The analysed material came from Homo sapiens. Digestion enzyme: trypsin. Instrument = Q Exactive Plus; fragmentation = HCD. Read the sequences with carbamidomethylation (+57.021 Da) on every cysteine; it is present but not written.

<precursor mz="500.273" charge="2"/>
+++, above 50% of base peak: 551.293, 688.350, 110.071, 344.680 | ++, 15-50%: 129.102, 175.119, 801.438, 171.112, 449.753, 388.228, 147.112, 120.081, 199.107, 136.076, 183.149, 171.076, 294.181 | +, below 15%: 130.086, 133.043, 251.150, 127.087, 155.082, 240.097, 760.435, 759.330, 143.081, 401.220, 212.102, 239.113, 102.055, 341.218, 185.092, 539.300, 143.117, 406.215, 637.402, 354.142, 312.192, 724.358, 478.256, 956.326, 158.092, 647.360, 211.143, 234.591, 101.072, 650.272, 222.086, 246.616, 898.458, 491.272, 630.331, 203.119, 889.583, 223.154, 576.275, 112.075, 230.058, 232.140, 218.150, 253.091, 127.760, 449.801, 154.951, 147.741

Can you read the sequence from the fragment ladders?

The precursor appears at m/z 500.273 with charge 2+; its neutral mass is 998.531 Da.

The y ions, taken from the C-terminus, build up from water plus a proton (19.018):
y1 175.119: +156.101 = R
y ion 388.228: +213.109 = a gap that may be G + R, or N + V (this step gives no order)
y ion 551.293: +163.065 = Y
y ion 688.350: +137.057 = H
y ion 801.438: +113.088 = L/I
Mass difference, last y ion to MH+: 198.10 = a gap that may be P + T (this step gives no order)

b fragments, read from the N-terminus, starting with one proton (1.007):
b2 199.107: +198.100 = a gap that may be P + T (this step gives no order)
b3 312.192: +113.085 = L/I

Reading, N- to C-terminus: [198.100]LHY[213.109]R (unresolved stretches are given as masses). L is written for L/I.

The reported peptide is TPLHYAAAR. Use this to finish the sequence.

198.100 Da is TP, whose residues add up to 198.100.
213.109 Da is AAA, whose residues add up to 213.111.
Whole peptide: calculated 998.530 Da, measured 998.531.

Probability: 99%
Labelled peaks: 551.293 [y5], 688.350 [y6], 110.071 [imm(H)], 344.680 [y6(2+)], 175.119 [y1], 801.438 [y7], 171.112 [a2], 449.753 [y8(2+)], 388.228 [y4], 199.107 [b2], 136.076 [imm(Y)], 183.149 [PL-28 internal], 294.181 [b3-18], 251.150 [LH internal], 143.081 [AA internal], 401.220 [y7(2+)], 312.192 [b3], 158.092 [y1-17], 211.143 [PL internal], 491.272 [prec-18(2+)], 223.154 [LH-28 internal]